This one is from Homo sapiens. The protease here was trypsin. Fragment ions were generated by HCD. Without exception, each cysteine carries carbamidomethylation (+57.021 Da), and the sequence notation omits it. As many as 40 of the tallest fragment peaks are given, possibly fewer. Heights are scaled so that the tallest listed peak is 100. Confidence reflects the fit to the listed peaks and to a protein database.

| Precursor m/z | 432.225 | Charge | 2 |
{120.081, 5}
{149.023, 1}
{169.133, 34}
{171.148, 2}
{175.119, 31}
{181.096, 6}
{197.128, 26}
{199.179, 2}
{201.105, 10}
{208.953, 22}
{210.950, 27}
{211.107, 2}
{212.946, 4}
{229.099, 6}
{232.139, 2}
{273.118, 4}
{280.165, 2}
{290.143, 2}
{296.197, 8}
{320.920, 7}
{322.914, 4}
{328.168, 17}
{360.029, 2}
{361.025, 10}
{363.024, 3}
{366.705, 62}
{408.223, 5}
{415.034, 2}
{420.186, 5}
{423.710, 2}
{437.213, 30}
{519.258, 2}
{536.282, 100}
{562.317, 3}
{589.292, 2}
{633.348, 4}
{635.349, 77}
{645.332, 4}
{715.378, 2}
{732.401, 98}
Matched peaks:
175.119	y1 +R
290.143	y2 +D
437.213	y3 +F
536.282	y4 +V
635.349	y5 +V
732.401	y6 +P
366.705	y6++
229.099	b2 +MP
328.168	b3 +V
273.118	y2-NH3
420.186	y3-NH3
519.258	y4-NH3
715.378	y6-NH3
201.105	a2
423.710	precursor-NH3++
169.133	internal-PV-CO
197.128	internal-PV
296.197	internal-PVV
120.081	F immonium
Interpretation: MPVVFDR
Certainty: 0.99
Modifications: none
Formula: C39H62N10O10S
Calculated monoisotopic mass: 862.4371 Da
Species: Homo sapiens
Neutral mass: 862.435 Da